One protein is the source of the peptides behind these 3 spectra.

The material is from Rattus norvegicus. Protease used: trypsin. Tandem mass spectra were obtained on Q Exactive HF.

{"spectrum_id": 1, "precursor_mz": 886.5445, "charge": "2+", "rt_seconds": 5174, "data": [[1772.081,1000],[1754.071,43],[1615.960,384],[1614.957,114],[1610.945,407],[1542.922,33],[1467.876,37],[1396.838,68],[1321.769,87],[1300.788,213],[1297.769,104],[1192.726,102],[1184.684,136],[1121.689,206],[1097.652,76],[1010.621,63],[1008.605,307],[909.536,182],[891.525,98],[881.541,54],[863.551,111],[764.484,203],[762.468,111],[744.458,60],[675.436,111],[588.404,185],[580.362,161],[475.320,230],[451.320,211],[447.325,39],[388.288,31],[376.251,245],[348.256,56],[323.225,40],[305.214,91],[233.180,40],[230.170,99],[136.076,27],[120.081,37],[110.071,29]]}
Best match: [TMTpro]-AVLSSFVLAEK[TMTpro]
Confidence: very strong
Alternatives: none in contention
Fragment matches: 1772.081 (prec) | 1008.605 (b7) | 376.251 (b1) | 475.320 (b2) | 451.320 (y1) | 1121.689 (b8) | 764.484 (y4) | 588.404 (b3) | 909.536 (b6) | 580.362 (y2) | 1184.684 (y8) | 675.436 (b4) | 863.551 (y5) | 762.468 (b5) | 1297.769 (y9) | 1192.726 (b9) | 891.525 (b6-H2O) | 305.214 (tag ion) | 1321.769 (b10) | 1097.652 (y7) | 1396.838 (y10) | 1010.621 (y6) | 744.458 (b5-H2O) | 348.256 (a1) | 881.541 (a6) | 447.325 (a2) | 120.081 (Imm-F)

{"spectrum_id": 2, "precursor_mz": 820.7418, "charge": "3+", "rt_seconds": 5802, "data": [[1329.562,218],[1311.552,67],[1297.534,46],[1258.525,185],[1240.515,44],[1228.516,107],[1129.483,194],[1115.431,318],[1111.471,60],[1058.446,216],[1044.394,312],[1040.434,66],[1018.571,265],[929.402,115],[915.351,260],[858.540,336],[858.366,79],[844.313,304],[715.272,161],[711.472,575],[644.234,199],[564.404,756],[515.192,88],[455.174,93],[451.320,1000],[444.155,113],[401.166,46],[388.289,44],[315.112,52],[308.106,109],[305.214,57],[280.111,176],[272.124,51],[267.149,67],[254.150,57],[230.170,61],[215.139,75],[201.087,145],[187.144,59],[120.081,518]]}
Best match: LTPGC[Carbamidomethyl]EAEAEAEAIC[Carbamidomethyl]FFIK[TMTpro]
Confidence: very strong
Alternatives: none in contention
Fragment matches: 451.320 (y1) | 564.404 (y2) | 711.472 (y3) | 120.081 (Imm-F) | 858.540 (y4) | 1018.571 (y5) | 1329.562 (b13) | 1058.446 (b10) | 644.234 (int(PGC[Carbamidomethyl]EAE)) | 1129.483 (b11) | 1258.525 (b12) | 280.111 (int(C[Carbamidomethyl]F-CO)) | 201.087 (int(EA)) | 929.402 (b9) | 444.155 (int(PGC[Carbamidomethyl]E)) | 308.106 (int(C[Carbamidomethyl]F)) | 455.174 (int(C[Carbamidomethyl]FF)) | 515.192 (int(PGC[Carbamidomethyl]EA)) | 858.366 (b8) | 215.139 (b2) | 1311.552 (b13-H2O) | 1040.434 (b10-H2O) | 1111.471 (b11-H2O) | 187.144 (a2) | 305.214 (tag ion) | 315.112 (int(PGC[Carbamidomethyl])) | 272.124 (int(AEA)) | 401.166 (int(EAEA)) | 1240.515 (b12-H2O)

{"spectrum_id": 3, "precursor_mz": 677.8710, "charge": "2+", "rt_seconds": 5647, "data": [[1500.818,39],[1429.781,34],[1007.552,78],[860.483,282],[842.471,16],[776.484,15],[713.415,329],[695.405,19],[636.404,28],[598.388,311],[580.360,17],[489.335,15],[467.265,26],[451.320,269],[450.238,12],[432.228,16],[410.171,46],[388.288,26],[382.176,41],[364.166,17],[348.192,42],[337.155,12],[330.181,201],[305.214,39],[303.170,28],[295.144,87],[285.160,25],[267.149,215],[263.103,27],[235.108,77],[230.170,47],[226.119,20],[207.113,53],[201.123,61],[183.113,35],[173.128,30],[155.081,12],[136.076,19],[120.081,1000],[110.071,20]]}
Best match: LSFFFDFK[TMTpro]
Confidence: very strong
Alternatives: none in contention
Fragment matches: 120.081 (Imm-F) | 713.415 (y3) | 598.388 (y2) | 860.483 (y4) | 451.320 (y1) | 267.149 (int(FF-CO)) | 330.181 (b3-H2O) | 295.144 (int(FF)) | 1007.552 (y5) | 235.108 (int(SF)) | 201.123 (b2) | 207.113 (int(SF-CO)) | 410.171 (int(FFD)) | 348.192 (b3) | 382.176 (int(SFF)) | 305.214 (tag ion) | 183.113 (b2-H2O) | 173.128 (a2) | 263.103 (int(FD)) | 695.405 (y3-H2O) | 364.166 (int(SFF-H2O)) | 842.471 (y4-H2O)

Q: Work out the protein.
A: Fatty acid synthase (Fasn, P12785).